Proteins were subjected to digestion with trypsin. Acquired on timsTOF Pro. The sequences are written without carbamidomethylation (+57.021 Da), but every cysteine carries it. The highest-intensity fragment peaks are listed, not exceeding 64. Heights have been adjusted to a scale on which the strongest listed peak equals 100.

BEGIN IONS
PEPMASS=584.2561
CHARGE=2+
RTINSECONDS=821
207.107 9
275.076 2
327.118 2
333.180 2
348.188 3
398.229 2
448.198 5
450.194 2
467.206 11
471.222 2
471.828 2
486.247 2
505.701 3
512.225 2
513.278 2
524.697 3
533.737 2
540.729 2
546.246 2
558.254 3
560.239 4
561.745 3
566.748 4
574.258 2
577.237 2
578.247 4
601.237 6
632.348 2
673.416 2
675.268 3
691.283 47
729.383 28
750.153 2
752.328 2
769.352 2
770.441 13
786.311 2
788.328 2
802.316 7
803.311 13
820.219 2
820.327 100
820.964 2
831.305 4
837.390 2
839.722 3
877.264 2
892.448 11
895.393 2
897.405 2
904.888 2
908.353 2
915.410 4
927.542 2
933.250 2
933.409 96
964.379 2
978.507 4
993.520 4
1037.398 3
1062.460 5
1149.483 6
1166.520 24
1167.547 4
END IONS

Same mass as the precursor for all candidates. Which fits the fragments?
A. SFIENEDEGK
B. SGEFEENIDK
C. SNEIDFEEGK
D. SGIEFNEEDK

The answer is A, SFIENEDEGK.

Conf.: very strong
Identified fragments:
a2 207.107
b3 348.188
y4 448.198
y8(2+) 467.206
y5 577.237
y6 691.283
y7-H2O 802.316
y7 820.327
y8 933.409
b8 964.379
y9-H2O 1062.460